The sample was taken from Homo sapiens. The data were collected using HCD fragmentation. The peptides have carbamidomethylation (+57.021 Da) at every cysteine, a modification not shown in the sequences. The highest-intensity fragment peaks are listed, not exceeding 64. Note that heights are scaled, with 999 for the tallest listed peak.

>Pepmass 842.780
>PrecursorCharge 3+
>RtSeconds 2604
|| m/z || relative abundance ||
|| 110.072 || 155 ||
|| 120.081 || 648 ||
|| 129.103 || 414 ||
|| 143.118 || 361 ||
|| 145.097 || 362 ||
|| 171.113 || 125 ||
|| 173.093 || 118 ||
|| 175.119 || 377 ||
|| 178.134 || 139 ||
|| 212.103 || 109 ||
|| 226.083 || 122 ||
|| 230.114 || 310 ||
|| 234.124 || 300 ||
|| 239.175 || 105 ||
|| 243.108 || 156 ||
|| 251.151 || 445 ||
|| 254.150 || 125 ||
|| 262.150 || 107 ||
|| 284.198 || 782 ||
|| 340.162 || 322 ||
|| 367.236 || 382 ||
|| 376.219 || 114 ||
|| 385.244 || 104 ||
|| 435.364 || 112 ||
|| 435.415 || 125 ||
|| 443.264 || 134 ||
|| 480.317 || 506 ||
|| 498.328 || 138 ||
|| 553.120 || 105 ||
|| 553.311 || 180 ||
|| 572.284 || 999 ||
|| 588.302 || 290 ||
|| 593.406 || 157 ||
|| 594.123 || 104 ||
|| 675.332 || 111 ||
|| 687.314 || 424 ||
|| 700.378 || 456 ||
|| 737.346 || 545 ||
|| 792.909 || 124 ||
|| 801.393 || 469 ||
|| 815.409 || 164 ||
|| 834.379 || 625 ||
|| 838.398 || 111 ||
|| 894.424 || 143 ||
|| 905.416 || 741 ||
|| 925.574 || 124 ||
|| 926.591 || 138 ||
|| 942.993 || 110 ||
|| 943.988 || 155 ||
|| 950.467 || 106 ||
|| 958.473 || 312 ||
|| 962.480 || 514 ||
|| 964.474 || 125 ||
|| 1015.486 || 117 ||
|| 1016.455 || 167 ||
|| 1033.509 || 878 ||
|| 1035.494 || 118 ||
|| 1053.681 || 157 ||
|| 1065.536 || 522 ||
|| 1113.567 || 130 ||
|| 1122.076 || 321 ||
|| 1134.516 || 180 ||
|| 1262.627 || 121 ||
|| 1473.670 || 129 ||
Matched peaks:
- 175.119: y(1)
- 262.150: y(2)
- 572.284: y(4)
- 687.314: y(5)
- 834.379: y(6)
- 905.416: y(7)
- 1134.516: y(9)
- 1473.670: y(13)
- 737.346: y(13)²⁺
- 894.424: y(16)²⁺
- 1053.681: b(10)
- 1016.455: y(8)-NH3
- 212.103: int. PGG
- 243.108: int. GGQ
- 284.198: int. GLI
- 340.162: int. PGGQ
- 120.081: imm F
Best match: KGLILTLKGEPGGQTQAFDFYSR - 90%
Molecular formula: C115H180N30O34
Monoisotopic mass: 2525.3278 Da
Intensity explained: 38%
Cleavages seen: 9 of 22
Protein match: Phenazine biosynthesis-like domain-containing protein (PBLD, P30039)
Residues: 194-216
Protein's organism: Homo sapiens
Residues whose order the peaks leave open: K1-L7, K8-E10, P11-Q14, T15-Q16, F20-Y21